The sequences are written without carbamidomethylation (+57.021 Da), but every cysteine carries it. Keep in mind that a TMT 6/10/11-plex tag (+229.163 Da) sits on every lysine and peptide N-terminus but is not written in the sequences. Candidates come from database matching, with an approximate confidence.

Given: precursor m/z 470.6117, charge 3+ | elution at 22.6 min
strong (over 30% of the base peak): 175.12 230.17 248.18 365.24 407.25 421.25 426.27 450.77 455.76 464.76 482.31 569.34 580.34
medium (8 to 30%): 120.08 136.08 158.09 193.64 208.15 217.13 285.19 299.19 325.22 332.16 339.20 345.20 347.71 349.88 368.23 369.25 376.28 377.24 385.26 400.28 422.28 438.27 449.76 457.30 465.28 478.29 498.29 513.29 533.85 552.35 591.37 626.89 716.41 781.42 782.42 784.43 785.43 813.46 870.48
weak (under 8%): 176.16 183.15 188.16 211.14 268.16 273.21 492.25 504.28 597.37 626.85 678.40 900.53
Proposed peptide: RGPGPFSPPLR
Probability correct: 99%
Other possibilities: -
Elemental formula: C62[13C]4H105N18[15N]O15; Calculated mass: 1408.8142 Da; Precursor error: -0.7 ppm; Explained intensity: 60%; Backbone bonds with an ion: 8 of 10; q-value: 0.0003; Order not fixed by the main ion series: G2-P3, P9-L10
Matched peaks: 175.12 y1 | 385.26 y3 | 482.31 y4 | 569.34 y5 | 716.41 y6 | 813.46 y7 | 870.48 y8 | 193.64 b1^2+ | 597.37 b4 | 299.19 b4^2+ | 347.71 b5^2+ | 421.25 b6^2+ | 464.76 b7^2+ | 513.29 b8^2+ | 158.09 y1-NH3 | 368.23 y3-NH3 | 465.28 y4-NH3 | 426.27 b2-NH3 | 580.34 b4-NH3 | 339.20 b5-NH3^2+ | 455.76 b7-H2O^2+ | 504.28 b8-H2O^2+ | 183.15 int PL-CO | 211.14 int PL | 120.08 F immonium | 230.17 whole tag

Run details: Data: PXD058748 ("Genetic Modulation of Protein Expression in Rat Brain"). Sampled organism(s): Rattus norvegicus. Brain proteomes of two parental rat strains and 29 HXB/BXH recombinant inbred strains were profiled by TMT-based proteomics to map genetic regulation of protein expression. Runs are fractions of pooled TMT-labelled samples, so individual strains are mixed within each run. Experimental condition: material: whole brain. Proteolysis was carried out with trypsin. Spectra were recorded on Orbitrap Fusion using HCD fragmentation.